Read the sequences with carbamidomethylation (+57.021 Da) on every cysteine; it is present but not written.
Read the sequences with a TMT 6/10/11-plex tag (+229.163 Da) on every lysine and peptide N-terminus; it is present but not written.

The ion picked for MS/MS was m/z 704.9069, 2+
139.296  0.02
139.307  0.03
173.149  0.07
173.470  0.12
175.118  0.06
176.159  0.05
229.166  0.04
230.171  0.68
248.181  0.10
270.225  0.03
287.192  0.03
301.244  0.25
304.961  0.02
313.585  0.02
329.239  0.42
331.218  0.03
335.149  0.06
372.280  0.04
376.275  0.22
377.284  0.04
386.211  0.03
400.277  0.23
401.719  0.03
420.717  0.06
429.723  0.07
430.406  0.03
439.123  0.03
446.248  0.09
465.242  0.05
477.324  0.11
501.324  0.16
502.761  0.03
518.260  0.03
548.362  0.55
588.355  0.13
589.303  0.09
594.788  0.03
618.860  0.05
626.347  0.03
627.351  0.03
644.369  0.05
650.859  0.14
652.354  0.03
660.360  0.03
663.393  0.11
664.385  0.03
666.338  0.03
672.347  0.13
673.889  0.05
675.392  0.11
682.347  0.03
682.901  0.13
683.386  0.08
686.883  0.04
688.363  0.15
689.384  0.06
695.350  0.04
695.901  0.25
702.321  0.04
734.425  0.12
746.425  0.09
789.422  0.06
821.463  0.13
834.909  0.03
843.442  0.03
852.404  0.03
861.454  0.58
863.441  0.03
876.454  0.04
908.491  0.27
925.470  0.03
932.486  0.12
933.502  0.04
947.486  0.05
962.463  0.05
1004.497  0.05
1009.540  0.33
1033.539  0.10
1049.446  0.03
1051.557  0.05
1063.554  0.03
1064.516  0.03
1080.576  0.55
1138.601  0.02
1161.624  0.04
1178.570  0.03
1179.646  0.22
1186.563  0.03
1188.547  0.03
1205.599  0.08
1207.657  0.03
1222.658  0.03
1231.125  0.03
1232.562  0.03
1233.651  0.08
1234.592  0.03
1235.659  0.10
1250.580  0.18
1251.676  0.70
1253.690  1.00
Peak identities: cleaved tag 230.171, a1 301.244, b1 329.239, a2 372.280, y1 376.275, b2 400.277, y2 477.324, b3 501.324, y3 548.362, b4 588.355, y4 663.393, b5 675.392, parent-H2O^2 695.901, y5 734.425, b6 746.425, y6 821.463, b7-H2O 843.442, b7 861.454, y7 908.491, b8 932.486, y8 1009.540, b9 1033.539, y9-NH3 1063.554, y9 1080.576
Shortlist:
1. VATSSADATK 99%
Modifications: only the fixed ones; Calculated mass: 1407.7975 Da; Precursor mass error: +1.2 ppm; Measured neutral mass: 1407.799 Da; Specificity: one end was not made by the enzyme; Order not shown by the fragments: none

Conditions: The sample was sourced from Chlamydomonas reinhardtii. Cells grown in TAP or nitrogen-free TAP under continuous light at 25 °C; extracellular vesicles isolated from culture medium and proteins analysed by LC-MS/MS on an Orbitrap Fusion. Peptides were generated by digestion with trypsin. Instrument and fragmentation method: Orbitrap Fusion, HCD.